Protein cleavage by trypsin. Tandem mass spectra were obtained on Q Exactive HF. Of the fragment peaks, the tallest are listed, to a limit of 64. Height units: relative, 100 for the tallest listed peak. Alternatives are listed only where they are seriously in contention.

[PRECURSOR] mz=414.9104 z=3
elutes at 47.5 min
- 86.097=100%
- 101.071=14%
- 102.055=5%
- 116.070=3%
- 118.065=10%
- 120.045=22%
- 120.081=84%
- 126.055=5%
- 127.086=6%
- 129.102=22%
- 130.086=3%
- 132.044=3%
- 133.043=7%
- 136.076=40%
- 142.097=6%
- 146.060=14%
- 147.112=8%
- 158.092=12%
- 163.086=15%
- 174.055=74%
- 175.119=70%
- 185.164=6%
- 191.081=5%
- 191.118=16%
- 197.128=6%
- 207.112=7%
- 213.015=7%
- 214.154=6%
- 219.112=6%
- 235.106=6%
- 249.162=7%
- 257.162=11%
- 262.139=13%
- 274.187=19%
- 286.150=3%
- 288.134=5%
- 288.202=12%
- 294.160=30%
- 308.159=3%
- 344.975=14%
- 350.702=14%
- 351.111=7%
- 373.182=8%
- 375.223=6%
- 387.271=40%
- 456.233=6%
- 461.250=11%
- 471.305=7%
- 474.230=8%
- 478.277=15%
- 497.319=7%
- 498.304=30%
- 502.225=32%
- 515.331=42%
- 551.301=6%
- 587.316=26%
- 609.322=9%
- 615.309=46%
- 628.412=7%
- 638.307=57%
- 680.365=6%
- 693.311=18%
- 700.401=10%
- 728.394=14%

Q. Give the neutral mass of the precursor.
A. The neutral mass is 1241.709 Da, from (m/z − 1.00728) × 3.

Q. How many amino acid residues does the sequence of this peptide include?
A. Residues: 10.

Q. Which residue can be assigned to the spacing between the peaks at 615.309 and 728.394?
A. The peaks are 113.085 apart, matching leucine or isoleucine (L/I) with residue mass 113.084.

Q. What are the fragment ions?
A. y1 +R at 175.119; y2 +V at 274.187; y3 +I at 387.271; y4 +Q at 515.331; y5 +L at 628.412; b3 +SER at 373.182; b4 +E at 502.225; b5 +L at 615.309; b5^2 at 308.159; b6 +L at 728.394; y1-NH3 at 158.092; y2-NH3 at 257.162; y4-H2O at 497.319; y4-NH3 at 498.304; a4 at 474.230; a5 at 587.316; a6 at 700.401; imm(L/I) at 86.097; imm(Q) at 101.071; imm(E) at 102.055

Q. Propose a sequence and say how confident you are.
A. SERELLQIVR
How sure: very high, 99%
Other contenders: -

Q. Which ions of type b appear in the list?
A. b3, b4, b5 and b6.